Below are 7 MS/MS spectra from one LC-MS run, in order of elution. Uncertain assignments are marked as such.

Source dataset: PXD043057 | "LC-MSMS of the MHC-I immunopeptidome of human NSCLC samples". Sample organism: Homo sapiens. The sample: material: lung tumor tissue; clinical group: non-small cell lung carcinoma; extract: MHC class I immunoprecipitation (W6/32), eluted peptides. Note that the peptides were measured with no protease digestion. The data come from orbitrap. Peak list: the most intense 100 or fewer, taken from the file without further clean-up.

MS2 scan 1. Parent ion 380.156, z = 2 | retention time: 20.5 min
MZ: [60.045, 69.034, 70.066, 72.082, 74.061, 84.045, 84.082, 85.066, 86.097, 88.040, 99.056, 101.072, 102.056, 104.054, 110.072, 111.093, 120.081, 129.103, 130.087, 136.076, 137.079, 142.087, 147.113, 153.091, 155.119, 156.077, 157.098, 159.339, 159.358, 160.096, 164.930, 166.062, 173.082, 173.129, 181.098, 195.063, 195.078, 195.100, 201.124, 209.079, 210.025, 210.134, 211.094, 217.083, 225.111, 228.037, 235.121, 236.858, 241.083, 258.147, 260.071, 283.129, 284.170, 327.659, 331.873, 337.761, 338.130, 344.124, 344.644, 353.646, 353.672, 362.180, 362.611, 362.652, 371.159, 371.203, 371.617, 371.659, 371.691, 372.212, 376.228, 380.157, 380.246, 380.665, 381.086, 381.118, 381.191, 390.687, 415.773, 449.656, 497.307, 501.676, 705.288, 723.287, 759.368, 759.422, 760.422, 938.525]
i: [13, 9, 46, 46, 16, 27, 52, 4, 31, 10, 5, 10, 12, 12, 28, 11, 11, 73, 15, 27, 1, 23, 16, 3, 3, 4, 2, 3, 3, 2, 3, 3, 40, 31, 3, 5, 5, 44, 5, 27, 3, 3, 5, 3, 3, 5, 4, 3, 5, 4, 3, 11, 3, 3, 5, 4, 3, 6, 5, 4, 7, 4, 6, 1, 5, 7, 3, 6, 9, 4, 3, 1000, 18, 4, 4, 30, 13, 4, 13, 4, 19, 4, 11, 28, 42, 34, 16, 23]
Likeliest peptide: no confident match
Observed mass: 758.297 Da

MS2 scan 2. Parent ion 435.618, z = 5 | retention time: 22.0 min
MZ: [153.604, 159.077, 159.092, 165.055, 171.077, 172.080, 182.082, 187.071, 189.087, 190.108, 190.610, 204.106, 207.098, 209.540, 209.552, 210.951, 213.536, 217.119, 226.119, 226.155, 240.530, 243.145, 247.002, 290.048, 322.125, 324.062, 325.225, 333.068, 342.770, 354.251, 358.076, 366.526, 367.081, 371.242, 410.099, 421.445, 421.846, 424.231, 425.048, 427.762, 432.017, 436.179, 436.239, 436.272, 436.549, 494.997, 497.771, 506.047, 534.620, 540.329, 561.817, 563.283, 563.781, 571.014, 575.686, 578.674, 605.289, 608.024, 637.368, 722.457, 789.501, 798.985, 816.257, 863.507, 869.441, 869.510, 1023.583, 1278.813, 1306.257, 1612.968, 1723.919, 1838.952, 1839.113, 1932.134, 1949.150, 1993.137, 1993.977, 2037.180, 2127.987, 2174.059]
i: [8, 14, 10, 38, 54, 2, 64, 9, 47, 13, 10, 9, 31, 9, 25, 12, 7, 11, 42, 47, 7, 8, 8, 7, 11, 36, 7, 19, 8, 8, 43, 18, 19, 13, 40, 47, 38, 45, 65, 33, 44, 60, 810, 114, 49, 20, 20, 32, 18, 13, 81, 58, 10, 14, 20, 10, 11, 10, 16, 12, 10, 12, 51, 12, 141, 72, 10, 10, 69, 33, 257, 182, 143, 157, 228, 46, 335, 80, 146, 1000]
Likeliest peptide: no peptide assigned
Observed mass: 2173.054 Da

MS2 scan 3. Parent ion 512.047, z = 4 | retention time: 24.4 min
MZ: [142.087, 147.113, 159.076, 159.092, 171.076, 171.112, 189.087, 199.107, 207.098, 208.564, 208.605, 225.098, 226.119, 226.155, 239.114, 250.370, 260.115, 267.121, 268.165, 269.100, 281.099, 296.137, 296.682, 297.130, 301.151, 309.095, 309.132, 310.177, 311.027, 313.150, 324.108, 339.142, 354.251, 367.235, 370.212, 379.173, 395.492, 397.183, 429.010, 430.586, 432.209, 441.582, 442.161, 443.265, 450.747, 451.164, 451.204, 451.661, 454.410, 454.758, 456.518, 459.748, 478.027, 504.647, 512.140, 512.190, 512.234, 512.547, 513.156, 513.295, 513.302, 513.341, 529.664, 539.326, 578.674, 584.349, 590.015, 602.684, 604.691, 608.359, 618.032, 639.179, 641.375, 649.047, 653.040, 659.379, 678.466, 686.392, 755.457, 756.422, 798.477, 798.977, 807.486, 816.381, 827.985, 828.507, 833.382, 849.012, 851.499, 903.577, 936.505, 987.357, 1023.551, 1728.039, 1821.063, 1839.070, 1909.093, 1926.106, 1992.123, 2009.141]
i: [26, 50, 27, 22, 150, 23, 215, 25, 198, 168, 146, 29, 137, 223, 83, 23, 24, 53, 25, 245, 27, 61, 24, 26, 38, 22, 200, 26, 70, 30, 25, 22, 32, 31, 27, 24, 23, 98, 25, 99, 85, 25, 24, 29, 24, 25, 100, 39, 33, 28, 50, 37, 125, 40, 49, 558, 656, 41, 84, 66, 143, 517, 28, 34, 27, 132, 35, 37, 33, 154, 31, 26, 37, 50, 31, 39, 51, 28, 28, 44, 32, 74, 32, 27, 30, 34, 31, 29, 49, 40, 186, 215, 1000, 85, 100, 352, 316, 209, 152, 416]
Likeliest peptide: ASHTPKKWPKKPKVPQST 98%
Modified residues: none
Molecular formula: C94H153N27O24
Intensity explained: 24%
Observed mass: 2044.159 Da
Order not shown by the fragments: A1-S2, P5-W8, P9-K11, K13-V14, P15-Q16
Ion assignments: 207.098 is y2, 432.209 is y4, 659.379 is y6, 756.422 is y7, 159.076 is b2, 296.137 is b3, 397.183 is b4, 936.505 is b8, 430.586 is b11³⁺, 807.486 is b14²⁺, 1839.070 is b16, 1926.106 is b17, 189.087 is y2-H2O, 379.173 is b4-H2O, 459.748 is b8-H2O²⁺, 798.477 is b14-H2O²⁺, 798.977 is b14-NH3²⁺, 1821.063 is b16-H2O, 1909.093 is b17-NH3, 313.150 is internal PQS, 354.251 is internal PKK, 678.466 is internal PKKPKV, 159.092 is Imm-W

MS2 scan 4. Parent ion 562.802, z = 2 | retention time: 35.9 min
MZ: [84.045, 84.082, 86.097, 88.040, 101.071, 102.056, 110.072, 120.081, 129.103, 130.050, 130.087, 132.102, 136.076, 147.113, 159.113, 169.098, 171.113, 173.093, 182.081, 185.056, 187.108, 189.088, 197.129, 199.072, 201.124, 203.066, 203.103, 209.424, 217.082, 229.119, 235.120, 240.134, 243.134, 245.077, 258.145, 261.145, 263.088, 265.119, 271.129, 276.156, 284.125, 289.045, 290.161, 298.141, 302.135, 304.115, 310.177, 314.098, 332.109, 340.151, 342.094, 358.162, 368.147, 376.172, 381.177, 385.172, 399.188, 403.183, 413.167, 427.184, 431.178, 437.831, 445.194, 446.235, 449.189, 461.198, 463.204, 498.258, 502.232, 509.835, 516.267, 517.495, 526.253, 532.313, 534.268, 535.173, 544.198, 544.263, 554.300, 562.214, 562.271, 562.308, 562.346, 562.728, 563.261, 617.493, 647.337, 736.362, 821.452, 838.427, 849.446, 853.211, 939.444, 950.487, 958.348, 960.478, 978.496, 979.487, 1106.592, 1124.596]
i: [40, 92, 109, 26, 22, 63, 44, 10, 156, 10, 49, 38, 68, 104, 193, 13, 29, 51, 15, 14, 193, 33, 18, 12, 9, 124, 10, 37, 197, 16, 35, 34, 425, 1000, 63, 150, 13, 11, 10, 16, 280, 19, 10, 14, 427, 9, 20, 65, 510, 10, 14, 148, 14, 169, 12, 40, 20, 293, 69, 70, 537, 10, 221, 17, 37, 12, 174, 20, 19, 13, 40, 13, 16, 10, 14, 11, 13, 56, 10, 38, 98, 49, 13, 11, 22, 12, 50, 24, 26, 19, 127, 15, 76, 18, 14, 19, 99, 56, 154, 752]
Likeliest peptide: SVESHPVLEK 65%
Observed mass: 1123.589 Da
Ion assignments: 147.113 is y1, 276.156 is y2, 187.108 is b2, 403.183 is b4, 736.362 is b7, 849.446 is b8, 978.496 is b9, 129.103 is y1-H2O, 130.087 is y1-NH3, 258.145 is y2-H2O, 169.098 is b2-H2O, 298.141 is b3-H2O, 385.172 is b4-H2O, 960.478 is b9-H2O, 159.113 is a2, 821.452 is a8, 1124.596 is prec, 84.045 is Imm-E-H2O, 84.082 is Imm-K-NH3, 86.097 is Imm-L/I, 102.056 is Imm-E, 110.072 is Imm-H

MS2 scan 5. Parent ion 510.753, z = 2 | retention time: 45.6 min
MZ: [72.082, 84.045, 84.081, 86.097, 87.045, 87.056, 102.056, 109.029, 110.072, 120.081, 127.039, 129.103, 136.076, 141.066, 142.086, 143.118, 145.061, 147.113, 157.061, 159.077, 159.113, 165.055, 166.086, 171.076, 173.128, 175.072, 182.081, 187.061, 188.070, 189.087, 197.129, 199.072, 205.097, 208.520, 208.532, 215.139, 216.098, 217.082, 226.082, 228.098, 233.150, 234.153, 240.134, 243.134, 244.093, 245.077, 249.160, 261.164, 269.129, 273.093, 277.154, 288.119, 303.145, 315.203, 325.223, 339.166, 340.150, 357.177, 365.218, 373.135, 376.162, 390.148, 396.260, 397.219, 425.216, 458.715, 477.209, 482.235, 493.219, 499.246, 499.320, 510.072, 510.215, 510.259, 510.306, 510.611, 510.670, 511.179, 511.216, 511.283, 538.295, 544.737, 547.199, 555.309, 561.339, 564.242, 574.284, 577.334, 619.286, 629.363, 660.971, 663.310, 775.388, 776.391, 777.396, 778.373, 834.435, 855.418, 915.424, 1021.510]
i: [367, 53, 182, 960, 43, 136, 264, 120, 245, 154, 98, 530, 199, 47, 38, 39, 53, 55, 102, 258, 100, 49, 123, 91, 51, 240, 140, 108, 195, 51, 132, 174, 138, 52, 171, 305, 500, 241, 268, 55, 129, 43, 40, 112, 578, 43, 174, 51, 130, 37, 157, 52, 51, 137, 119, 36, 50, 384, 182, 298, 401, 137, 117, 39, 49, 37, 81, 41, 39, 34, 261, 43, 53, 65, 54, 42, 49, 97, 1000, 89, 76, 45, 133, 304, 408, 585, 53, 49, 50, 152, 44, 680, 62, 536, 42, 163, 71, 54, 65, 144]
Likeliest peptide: LENNIPSSF 35%
Observed mass: 1019.491 Da
Ion assignments: 166.086 is y1, 340.150 is y3, 778.373 is y7, 243.134 is b2, 357.177 is b3, 855.418 is b8, 339.166 is b3-H2O, 215.139 is a2, 84.045 is Imm-E-H2O, 86.097 is Imm-L/I, 87.056 is Imm-N, 102.056 is Imm-E, 120.081 is Imm-F
Likely co-fragmented peptide: NELVSTHGY, 2+, precursor 510.24. Ions: 182.081 is y1, 244.093 is b2, 376.162 is y3, 477.209 is y4, 564.242 is y5, 663.310 is y6, 776.391 is y7

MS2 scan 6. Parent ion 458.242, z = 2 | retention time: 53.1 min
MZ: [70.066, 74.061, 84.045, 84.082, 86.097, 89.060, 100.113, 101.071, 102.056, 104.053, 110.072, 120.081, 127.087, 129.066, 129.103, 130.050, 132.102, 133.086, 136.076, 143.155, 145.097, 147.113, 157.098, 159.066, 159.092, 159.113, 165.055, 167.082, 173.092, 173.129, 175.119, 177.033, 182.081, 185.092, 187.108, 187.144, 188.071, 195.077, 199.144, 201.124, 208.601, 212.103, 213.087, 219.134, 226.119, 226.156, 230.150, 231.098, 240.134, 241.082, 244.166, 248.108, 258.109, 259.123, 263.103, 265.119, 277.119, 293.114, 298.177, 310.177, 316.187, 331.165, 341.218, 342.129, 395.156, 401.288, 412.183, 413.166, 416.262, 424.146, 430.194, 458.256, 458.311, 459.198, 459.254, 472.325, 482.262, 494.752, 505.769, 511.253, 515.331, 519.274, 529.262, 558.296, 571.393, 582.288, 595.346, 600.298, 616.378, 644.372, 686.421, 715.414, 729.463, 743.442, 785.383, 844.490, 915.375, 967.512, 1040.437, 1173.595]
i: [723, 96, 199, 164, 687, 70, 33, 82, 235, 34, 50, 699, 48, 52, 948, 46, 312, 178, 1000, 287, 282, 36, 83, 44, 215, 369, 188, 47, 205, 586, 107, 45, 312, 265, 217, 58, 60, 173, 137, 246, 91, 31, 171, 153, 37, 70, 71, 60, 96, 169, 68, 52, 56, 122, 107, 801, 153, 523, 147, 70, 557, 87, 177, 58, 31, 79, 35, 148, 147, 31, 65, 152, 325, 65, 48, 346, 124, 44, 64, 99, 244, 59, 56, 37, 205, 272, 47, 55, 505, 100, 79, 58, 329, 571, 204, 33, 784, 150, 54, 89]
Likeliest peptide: QETAVAPSL 98%
Modified residues: none
Molecular formula: C39H66N10O15
Intensity explained: 24%
Observed mass: 914.469 Da
Order not shown by the fragments: Q1-E2, T3-A4
Ion assignments: 132.102 is y1, 219.134 is y2, 316.187 is y3, 258.109 is b2, 430.194 is b4, 529.262 is b5, 600.298 is b6, 201.124 is y2-H2O, 298.177 is y3-H2O, 241.082 is b2-NH3, 342.129 is b3-NH3, 412.183 is b4-H2O, 413.166 is b4-NH3, 511.253 is b5-H2O, 582.288 is b6-H2O, 101.071 is a1, 331.165 is a3, 70.066 is Imm-P, 74.061 is Imm-T, 84.045 is Imm-E-H2O, 86.097 is Imm-L/I, 102.056 is Imm-E

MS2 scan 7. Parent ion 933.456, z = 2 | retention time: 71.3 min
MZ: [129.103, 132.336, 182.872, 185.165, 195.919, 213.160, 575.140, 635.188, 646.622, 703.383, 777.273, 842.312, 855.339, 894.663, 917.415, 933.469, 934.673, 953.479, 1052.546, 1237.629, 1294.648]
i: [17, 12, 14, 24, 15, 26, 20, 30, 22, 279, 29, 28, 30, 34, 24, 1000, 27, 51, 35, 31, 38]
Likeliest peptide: VLDDEGGQVSYPSMQKI 90%
Modified residues: none
Molecular formula: C80H128N20O29S
Intensity explained: 27%
Observed mass: 1864.897 Da
Order not shown by the fragments: V1-L2, D3-E5, G7-Q8, S10-Y11, P12-I17
Ion assignments: 703.383 is y6, 953.479 is y8, 1052.546 is y9, 1237.629 is y11, 1294.648 is y12, 213.160 is b2, 185.165 is a2